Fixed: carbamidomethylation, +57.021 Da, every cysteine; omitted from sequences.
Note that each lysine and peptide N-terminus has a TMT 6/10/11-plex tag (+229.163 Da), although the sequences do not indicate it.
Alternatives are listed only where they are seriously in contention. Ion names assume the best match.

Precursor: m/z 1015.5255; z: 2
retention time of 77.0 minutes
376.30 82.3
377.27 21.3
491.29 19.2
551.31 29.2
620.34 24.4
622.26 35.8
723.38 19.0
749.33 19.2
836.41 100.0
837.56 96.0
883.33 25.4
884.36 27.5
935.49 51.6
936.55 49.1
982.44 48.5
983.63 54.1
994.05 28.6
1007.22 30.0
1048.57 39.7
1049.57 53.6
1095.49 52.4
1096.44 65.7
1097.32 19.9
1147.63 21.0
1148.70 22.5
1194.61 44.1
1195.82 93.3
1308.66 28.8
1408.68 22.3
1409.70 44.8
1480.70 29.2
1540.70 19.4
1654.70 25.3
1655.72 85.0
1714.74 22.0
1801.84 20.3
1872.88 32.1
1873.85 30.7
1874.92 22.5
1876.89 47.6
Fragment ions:
  376.30 y1+
  491.29 y2+
  620.34 y3+
  749.33 y4+
  836.41 y5+
  935.49 y6+
  1048.57 y7+
  1147.63 y8+
  1408.68 y10+
  551.31 b3+
  622.26 b4+
  723.38 b5+
  883.33 b6+
  982.44 b7+
  1095.49 b8+
  1194.61 b9+
  1654.70 b13+
  377.27 y1+ M+1
Likeliest peptide: SSFATCVLVSEEDK
Chance of being right: 0.99
Modifications: only the fixed ones
Calculated mass: 2029.0444 Da
Precursor error: -3.9 ppm
Intensity explained: 42%
Bond coverage: 11 of 13
From protein: Fructose-1,6-bisphosphatase 1 (FBP1, P09467)
Taxon: Homo sapiens
Stretches of unproven order: S1-F3

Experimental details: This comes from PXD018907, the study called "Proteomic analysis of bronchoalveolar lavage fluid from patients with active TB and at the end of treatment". Sample: Homo sapiens. Conditions of this sample: material: bronchoalveolar lavage fluid supernatant; mixed groups: active TB pretreatment and end of treatment in one TMT set; extract: albumin and IgG depleted, C18 StageTip fractionated peptides; fraction: fraction 4. Cleavage enzyme: trypsin. Peptides were fragmented with CID and the spectra were recorded on Orbitrap Fusion Lumos. The fragment scans are low resolution (about ±0.5 m/z).